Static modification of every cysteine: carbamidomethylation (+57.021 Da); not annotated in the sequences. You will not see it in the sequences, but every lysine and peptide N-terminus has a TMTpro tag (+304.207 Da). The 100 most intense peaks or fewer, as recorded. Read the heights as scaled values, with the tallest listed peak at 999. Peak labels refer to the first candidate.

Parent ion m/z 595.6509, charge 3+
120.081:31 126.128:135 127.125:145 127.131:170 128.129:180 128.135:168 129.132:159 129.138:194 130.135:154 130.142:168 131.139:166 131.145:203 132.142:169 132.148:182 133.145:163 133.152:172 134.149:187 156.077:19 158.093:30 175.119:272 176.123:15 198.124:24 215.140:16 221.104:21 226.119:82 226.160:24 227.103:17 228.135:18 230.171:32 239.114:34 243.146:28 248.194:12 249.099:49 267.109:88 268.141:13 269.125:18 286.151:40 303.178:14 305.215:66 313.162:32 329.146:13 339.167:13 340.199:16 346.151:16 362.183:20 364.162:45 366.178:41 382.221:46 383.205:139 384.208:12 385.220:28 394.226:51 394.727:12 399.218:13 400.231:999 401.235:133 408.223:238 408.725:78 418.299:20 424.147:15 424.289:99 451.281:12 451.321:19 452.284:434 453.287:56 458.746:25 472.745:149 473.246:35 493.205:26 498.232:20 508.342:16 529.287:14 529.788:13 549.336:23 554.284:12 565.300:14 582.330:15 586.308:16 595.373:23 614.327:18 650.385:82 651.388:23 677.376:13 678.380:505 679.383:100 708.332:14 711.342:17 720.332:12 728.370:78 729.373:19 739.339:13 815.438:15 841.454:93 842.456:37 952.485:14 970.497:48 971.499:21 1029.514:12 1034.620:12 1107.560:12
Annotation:
175.119,y1
303.178,y2
400.231,y3
614.327,y5
728.370,y6
841.454,y7
970.497,y8
1107.560,y9
554.284,y9++
452.284,b1
549.336,b2
678.380,b3
815.438,b4
408.223,b4++
472.745,b5++
529.287,b6++
586.308,b7++
158.093,y1-NH3
286.151,y2-NH3
382.221,y3-H2O
383.205,y3-NH3
498.232,y4-NH3
711.342,y6-NH3
952.485,y8-H2O
399.218,b4-H2O++
424.289,a1
650.385,a3
198.124,internal PQ-CO
226.119,internal PQ
227.103,internal PE
228.135,internal LN
239.114,internal EH-CO
249.099,internal EH-H2O
267.109,internal EH
329.146,internal NVD
346.151,internal PEH-H2O
364.162,internal PEH
493.205,internal PEHE
720.332,internal PEHELN
120.081,immonium F
305.215,whole tag
126.128,tag reporter
127.125,tag reporter
127.131,tag reporter
128.129,tag reporter
128.135,tag reporter
129.132,tag reporter
129.138,tag reporter
130.135,tag reporter
130.142,tag reporter
131.139,tag reporter
131.145,tag reporter
132.142,tag reporter
132.148,tag reporter
133.145,tag reporter
133.152,tag reporter
134.149,tag reporter
176.123,y1 M+1
384.208,y3-NH3 M+1
401.235,y3 M+1
408.725,b4++ M+1
453.287,b1 M+1
473.246,b5++ M+1
529.788,b6++ M+1
651.388,a3 M+1
679.383,b3 M+1
729.373,y6 M+1
842.456,y7 M+1
971.499,y8 M+1
What it could be:
  FPEHELNVDPQR	0.99
Mods: only the fixed ones; Molecular formula: C73[13C]7H122N20[15N]2O24; Share of listed intensity explained: 92%; Backbone bonds with an ion: 10 of 11; Protein's organism: Rattus norvegicus; Observed mass: 1783.931 Da

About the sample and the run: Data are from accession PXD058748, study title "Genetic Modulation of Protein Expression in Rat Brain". Species: Rattus norvegicus. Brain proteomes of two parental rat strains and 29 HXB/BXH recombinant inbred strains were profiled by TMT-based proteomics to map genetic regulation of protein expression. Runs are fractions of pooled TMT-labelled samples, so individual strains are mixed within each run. Conditions of this sample: material: whole brain. Protease for the digest: trypsin. Note that the data were acquired on Orbitrap Fusion with HCD fragmentation.